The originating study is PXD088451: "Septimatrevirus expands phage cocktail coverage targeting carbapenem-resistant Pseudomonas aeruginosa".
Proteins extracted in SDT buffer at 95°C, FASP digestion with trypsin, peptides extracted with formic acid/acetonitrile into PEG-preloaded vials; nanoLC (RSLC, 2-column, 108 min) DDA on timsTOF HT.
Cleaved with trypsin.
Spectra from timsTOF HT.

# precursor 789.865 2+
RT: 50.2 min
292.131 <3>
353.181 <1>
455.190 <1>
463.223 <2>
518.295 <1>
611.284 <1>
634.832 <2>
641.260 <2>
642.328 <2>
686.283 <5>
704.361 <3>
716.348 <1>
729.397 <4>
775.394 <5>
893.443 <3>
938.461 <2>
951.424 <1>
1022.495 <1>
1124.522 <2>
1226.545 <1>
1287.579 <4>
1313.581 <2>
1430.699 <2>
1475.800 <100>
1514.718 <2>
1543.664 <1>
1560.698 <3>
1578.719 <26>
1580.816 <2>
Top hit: YQYGEYAGETLER, 0.90
Molecular formula: C70H99N17O25
Calculated mass: 1577.6998 Da
Share of listed intensity explained: 27%
Observed mass: 1577.715 Da
Annotated peaks: 292.131 is b2; 455.190 is b3; 518.295 is y4; 641.260 is b5; 704.361 is y6; 775.394 is y7; 938.461 is y8; 1124.522 is y10; 1287.579 is y11; 1578.719 is parent